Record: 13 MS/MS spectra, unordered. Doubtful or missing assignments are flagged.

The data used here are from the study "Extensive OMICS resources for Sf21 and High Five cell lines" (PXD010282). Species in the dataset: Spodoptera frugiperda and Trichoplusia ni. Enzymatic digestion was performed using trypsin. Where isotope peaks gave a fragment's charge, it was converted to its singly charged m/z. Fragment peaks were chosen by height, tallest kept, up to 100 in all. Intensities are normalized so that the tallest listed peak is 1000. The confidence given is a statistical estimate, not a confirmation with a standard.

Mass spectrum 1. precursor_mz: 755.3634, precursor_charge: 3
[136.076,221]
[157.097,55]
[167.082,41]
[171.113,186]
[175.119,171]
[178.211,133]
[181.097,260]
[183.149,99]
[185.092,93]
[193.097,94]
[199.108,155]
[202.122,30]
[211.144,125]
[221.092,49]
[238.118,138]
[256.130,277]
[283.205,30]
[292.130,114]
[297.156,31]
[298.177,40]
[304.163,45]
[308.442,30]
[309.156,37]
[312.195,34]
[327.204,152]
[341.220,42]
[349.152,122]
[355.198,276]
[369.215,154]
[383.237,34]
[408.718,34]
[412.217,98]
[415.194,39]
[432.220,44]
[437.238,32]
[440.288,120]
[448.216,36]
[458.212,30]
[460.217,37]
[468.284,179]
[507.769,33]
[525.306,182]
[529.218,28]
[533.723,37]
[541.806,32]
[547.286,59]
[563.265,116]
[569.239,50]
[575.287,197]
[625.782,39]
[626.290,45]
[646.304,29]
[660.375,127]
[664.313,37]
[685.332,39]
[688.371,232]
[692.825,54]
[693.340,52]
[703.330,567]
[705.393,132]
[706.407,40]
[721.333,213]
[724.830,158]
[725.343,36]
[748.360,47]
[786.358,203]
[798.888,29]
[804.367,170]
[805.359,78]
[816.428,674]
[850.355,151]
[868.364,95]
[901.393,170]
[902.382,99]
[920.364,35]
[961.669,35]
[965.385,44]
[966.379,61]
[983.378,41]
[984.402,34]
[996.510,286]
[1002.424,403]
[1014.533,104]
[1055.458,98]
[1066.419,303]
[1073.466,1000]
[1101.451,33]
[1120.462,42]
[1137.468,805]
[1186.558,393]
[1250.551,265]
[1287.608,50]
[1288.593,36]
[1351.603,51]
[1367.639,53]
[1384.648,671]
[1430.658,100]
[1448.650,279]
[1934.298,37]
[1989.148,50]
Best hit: unknown

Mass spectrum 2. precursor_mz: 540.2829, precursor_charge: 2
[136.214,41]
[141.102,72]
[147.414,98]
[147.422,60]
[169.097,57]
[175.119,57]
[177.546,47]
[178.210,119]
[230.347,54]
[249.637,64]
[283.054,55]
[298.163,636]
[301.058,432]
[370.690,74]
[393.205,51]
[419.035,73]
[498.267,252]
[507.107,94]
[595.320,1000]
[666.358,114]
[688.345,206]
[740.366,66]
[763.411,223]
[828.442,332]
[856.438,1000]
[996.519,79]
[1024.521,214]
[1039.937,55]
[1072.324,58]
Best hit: ERQAPPEPR
Confidence in the match: 65%
Assignments: 175.119 is y1+, 249.637 is y4++, 298.163 is y5++, 498.267 is y4+, 595.320 is y5+, 666.358 is y6+

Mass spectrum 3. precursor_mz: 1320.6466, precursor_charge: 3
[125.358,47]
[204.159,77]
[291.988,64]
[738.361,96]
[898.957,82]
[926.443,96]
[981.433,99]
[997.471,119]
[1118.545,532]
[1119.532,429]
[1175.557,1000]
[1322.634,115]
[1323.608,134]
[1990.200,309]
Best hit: VQSPTNAANNPFLSSAPAQSQSIVDLFGPPADTNSTTSK
Confidence in the match: 60%
Assignments: 738.361 is y7+, 997.471 is b10+, 1118.545 is y11+, 1175.557 is y12+, 1322.634 is y13+

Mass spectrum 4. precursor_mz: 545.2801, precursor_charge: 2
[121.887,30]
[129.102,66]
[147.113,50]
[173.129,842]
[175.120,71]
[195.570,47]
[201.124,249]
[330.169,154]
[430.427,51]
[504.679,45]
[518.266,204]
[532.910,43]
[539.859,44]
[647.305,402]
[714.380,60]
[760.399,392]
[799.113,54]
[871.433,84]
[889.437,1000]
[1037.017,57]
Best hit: unidentified

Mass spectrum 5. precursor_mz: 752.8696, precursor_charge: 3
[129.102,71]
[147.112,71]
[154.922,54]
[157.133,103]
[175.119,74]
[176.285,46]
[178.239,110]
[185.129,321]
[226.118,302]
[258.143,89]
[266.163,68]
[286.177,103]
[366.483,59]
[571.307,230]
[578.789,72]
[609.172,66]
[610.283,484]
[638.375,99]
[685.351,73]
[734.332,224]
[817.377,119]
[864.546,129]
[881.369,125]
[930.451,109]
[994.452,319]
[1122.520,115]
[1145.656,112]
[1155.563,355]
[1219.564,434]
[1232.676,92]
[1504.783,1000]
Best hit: unassigned

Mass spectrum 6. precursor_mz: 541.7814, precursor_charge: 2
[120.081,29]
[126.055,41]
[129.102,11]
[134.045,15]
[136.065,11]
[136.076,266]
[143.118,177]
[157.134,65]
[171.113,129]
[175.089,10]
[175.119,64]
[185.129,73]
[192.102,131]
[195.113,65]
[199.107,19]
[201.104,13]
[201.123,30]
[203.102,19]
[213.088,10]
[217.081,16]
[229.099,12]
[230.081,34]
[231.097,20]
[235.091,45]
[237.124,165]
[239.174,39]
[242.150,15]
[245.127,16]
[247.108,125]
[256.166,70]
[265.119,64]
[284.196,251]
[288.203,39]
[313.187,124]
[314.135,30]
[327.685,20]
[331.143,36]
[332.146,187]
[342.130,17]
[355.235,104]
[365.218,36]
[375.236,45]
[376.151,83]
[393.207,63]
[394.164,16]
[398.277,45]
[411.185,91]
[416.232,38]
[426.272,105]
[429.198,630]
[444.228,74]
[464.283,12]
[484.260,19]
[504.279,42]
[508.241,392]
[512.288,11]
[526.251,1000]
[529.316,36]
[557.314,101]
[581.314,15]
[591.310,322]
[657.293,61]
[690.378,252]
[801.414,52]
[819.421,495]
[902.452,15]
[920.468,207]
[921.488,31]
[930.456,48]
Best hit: unidentified

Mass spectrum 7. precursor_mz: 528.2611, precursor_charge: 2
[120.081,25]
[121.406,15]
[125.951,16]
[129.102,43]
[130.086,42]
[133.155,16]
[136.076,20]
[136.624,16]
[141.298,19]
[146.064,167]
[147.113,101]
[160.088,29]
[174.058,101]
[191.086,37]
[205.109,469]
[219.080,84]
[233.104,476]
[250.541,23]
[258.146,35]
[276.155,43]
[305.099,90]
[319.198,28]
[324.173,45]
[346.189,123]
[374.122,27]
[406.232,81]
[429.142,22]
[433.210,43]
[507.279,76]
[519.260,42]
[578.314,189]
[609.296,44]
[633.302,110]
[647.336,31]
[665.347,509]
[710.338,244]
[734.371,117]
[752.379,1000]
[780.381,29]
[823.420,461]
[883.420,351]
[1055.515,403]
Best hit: not identified

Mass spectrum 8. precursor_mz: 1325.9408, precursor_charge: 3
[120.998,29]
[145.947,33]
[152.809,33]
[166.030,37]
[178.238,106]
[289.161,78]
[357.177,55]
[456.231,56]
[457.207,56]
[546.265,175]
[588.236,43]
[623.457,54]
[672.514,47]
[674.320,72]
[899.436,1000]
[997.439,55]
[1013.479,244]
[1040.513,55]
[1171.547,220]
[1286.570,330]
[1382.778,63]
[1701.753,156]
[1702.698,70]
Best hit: DIQEPMLNVASSM(ox)AGNPFSGLVDNSVDGTNPQQGAENR
Confidence in the match: 80%
Alternative assignments: DIQEPM(ox)LNVASSMAGNPFSGLVDNSVDGTNPQQGAENR, probability 5%
These differ only in where the modification sits.
Assignments (first sequence): 289.161 is y2+, 357.177 is b3+, 456.231 is internal PMLN, 546.265 is y5+, 674.320 is y6+, 899.436 is y8+, 1013.479 is y9+, 1040.513 is b9+, 1171.547 is y11+, 1286.570 is y12+, 1701.753 is y16+

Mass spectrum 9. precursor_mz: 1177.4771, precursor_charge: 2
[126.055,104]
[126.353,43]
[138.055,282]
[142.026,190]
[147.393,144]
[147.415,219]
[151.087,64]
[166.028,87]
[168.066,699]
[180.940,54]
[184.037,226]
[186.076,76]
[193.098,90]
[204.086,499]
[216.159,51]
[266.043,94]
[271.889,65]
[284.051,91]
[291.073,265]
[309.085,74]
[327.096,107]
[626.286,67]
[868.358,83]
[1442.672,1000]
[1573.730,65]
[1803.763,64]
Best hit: none found

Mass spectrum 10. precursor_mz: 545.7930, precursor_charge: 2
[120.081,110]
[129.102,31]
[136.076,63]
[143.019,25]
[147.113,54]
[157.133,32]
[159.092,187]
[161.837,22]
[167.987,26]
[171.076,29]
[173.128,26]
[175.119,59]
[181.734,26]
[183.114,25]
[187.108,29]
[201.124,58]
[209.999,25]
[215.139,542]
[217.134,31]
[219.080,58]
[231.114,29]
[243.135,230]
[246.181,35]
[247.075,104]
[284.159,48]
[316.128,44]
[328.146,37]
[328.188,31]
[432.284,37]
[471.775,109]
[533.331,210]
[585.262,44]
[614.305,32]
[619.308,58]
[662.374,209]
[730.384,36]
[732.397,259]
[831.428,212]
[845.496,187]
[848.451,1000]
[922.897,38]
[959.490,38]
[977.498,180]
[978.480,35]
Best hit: LEWETSVVK
Confidence in the match: 99%
Modifications: none
Precursor mass error: +0.8 ppm
Bonds covered: 7 of 8
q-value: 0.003
Assignments: 129.102 is y1-H2O+, 147.113 is y1+, 159.092 is Imm-W, 187.108 is internal SV, 215.139 is a2+, 243.135 is b2+, 246.181 is y2+, 316.128 is internal EW, 432.284 is y4+, 533.331 is y5+, 662.374 is y6+, 831.428 is y7-NH3+, 848.451 is y7+, 959.490 is y8-H2O+, 977.498 is y8+

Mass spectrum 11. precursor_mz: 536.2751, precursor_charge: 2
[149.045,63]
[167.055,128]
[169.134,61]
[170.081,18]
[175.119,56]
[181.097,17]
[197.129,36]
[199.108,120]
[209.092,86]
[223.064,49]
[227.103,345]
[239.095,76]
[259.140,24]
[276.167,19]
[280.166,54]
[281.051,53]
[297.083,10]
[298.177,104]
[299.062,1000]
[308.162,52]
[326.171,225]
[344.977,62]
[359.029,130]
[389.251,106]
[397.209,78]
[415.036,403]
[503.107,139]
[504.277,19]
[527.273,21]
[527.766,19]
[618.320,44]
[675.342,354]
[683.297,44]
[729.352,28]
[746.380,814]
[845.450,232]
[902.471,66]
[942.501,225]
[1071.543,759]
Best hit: EPVGVEAGSAR
Confidence in the match: 65%
Assignments: 175.119 is y1+, 199.108 is a2+, 209.092 is b2-H2O+, 227.103 is b2+, 298.177 is a3+, 308.162 is b3-H2O+, 326.171 is b3+, 527.273 is precursor-H2O++, 527.766 is precursor-NH3++, 729.352 is y8-NH3+, 746.380 is y8+, 845.450 is y9+, 942.501 is y10+, 1071.543 is precursor+

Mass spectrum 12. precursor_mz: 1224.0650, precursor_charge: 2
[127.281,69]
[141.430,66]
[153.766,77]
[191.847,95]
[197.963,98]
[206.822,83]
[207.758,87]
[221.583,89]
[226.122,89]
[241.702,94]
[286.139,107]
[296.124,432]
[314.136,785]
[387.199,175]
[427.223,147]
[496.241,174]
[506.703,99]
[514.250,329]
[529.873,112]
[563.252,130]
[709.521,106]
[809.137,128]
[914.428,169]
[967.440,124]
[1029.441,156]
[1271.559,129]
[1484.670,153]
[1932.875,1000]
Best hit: not identified

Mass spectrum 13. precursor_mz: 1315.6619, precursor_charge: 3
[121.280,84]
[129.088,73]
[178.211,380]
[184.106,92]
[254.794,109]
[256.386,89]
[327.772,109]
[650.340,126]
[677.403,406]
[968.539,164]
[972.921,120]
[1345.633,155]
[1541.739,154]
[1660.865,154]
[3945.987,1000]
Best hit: SPSKPTELKPAPAADVAPTQSDSKPVPESANDSQLQEK
Confidence in the match: 60%
Assignments: 968.539 is b9+, 1345.633 is y12+, 1541.739 is y14+, 1660.865 is b17+